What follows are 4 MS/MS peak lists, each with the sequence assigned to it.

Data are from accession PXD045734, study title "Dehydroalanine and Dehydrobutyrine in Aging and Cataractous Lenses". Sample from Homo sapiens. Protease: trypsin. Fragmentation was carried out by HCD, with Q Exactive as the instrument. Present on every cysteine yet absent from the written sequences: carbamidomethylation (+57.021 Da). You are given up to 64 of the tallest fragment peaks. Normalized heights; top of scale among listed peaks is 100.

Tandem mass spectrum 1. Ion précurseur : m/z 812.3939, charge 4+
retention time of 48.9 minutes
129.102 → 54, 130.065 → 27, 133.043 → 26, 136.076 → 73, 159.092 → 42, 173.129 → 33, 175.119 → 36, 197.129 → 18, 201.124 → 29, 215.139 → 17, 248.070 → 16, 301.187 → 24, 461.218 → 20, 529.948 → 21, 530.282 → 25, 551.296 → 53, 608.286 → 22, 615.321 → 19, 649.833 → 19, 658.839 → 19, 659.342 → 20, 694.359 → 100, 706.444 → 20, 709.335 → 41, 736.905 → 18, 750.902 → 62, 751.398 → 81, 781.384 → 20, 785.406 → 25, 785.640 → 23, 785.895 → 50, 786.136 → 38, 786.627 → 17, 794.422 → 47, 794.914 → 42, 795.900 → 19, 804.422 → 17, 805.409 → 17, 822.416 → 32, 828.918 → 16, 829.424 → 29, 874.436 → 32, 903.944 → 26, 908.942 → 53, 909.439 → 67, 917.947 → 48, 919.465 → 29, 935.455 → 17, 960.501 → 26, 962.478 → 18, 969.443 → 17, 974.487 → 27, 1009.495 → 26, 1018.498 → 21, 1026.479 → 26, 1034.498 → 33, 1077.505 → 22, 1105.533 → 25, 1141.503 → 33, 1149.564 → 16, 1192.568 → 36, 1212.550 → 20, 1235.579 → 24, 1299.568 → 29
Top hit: RYRLPSNVDQSALSCSLSADGM(+15.99)LTFCGPK (99%)
Calculated monoisotopic mass: 3245.5268 Da
Explained intensity: 69%
Cleavages seen: 18 of 28
Ions assigned: 129.102: y1-18, 133.043: imm(C(cam)), 136.076: imm(Y), 173.129: int(LS-28), 197.129: int(LT-18), 201.124: int(LS), 215.139: int(LT), 248.070: int(SC), 301.187: y3, 461.218: y4, 529.948: b14^3, 530.282: b14^3 isotope, 551.296: b9^2, 608.286: y5, 615.321: b10^2, 649.833: b11-18^2, 658.839: b11^2, 659.342: b11^2 isotope, 694.359: b12^2, 709.335: y6, 750.902: b13^2, 751.398: b13^2 isotope, 785.406: b14-18^2, 785.895: b14-17^2, 794.422: b14^2, 822.416: y7, 874.436: b15^2, 908.942: b16-18^2, 909.439: b16-17^2, 917.947: b16^2, 962.478: y9-64, 969.443: y8, 974.487: b17^2, 1009.495: b18-17^2, 1026.479: y9, 1077.505: y10-64, 1141.503: y10, 1212.550: y11, 1235.579: y12-64, 1299.568: y12

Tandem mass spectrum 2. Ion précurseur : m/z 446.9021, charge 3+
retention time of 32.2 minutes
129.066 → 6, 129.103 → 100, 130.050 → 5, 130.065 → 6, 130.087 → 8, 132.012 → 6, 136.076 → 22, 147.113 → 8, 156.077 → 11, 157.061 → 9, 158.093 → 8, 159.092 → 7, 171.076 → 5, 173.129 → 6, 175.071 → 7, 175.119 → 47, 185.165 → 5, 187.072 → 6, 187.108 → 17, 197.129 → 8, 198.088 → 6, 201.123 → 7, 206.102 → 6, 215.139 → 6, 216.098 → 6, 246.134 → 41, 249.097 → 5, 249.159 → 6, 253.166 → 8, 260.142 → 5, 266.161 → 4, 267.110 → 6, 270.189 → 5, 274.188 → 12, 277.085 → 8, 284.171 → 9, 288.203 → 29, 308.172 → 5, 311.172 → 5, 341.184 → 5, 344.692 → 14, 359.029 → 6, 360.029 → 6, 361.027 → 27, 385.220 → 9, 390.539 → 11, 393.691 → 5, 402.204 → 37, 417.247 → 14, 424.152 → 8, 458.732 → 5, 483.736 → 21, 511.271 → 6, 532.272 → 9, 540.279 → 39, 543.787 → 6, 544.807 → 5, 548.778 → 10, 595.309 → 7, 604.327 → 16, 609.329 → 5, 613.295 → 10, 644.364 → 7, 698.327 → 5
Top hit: MKIYDRDELR (99%)
Calculated monoisotopic mass: 1337.6762 Da
Explained intensity: 35%
Cleavages seen: 9 of 9
Ions assigned: 136.076: imm(Y), 158.093: y1-17, 175.119: y1, 260.142: b2, 288.203: y2, 344.692: y5^2, 393.691: y6-17^2, 402.204: y6^2, 417.247: y3, 483.736: y7^2, 532.272: y4, 540.279: y8^2, 604.327: y9^2

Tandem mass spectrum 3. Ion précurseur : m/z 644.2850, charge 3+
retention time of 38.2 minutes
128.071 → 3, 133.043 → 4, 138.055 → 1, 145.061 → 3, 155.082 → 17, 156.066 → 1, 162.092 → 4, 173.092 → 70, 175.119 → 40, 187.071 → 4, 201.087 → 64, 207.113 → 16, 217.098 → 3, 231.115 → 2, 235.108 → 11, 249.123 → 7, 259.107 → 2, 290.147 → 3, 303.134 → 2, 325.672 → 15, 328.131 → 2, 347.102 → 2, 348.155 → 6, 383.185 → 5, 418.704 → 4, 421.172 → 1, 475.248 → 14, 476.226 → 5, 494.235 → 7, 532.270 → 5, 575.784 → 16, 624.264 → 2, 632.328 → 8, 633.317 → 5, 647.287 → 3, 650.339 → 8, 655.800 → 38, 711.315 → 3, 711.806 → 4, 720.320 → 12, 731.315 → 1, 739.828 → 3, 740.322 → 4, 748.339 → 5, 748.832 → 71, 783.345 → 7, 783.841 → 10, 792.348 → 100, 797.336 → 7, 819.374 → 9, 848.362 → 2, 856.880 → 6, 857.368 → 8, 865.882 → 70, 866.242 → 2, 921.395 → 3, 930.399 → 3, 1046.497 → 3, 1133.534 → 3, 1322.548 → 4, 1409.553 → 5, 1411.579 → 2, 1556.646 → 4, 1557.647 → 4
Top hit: AEFSGECSNLADRGFDR (99%)
Calculated monoisotopic mass: 1929.8275 Da
Explained intensity: 91%
Cleavages seen: 15 of 16
Ions assigned: 133.043: imm(C(cam)), 145.061: int(SG), 173.092: a2, 175.119: y1, 187.071: int(GE), 201.087: b2, 207.113: int(FS-28), 217.098: int(FS-18), 235.108: int(FS), 290.147: y2, 325.672: y5^2, 347.102: int(GEC), 348.155: b3, 383.185: y6^2, 418.704: y7^2, 421.172: int(EFSG), 475.248: y8^2, 476.226: y4-18, 494.235: y4, 532.270: y9^2, 575.784: y10^2, 632.328: y5-18, 633.317: y5-17, 647.287: y11-17^2, 650.339: y5, 655.800: y11^2, 711.315: y12-18^2, 711.806: y12-17^2, 720.320: y12^2, 739.828: y13-18^2, 740.322: y13-17^2, 748.339: y6-17, 748.832: y13^2, 783.345: y14-18^2, 783.841: y14-17^2, 792.348: y14^2, 819.374: y7-17, 856.880: y15-18^2, 857.368: y15-17^2, 865.882: y15^2, 921.395: y16-18^2, 930.399: y16^2, 1046.497: y9-17, 1133.534: y10-17

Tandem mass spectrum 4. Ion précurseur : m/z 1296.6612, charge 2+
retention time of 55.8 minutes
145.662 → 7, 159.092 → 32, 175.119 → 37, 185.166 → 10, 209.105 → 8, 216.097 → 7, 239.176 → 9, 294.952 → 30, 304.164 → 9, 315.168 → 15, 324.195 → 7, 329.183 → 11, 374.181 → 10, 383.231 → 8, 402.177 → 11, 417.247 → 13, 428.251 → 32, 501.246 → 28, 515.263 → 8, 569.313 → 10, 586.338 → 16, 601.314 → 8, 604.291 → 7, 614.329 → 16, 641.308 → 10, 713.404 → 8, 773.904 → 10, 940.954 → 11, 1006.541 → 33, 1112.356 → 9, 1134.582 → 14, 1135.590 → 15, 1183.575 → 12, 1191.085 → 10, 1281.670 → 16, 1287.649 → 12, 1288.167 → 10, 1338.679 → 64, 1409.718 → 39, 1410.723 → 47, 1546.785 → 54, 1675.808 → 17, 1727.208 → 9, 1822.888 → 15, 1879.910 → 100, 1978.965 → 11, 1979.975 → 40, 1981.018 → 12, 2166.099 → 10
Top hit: VLSGAWVGFEHAGFQGQQYILER (99%)
Calculated monoisotopic mass: 2591.2921 Da
Explained intensity: 71%
Cleavages seen: 14 of 22
Ions assigned: 159.092: imm(W), 175.119: y1, 185.166: a2, 209.105: int(HA), 216.097: int(SGA), 304.164: y2, 329.183: int(LSGA), 402.177: int(SGAW), 417.247: y3, 428.251: b5, 586.338: a6, 614.329: b6, 713.404: b7, 773.904: y13^2, 1006.541: y8, 1134.582: y9, 1135.590: y9 isotope, 1183.575: b11, 1281.670: y10, 1287.649: prec-18^2, 1338.679: y11, 1409.718: y12, 1410.723: y12 isotope, 1546.785: y13, 1675.808: y14, 1822.888: y15, 1879.910: y16, 1978.965: y17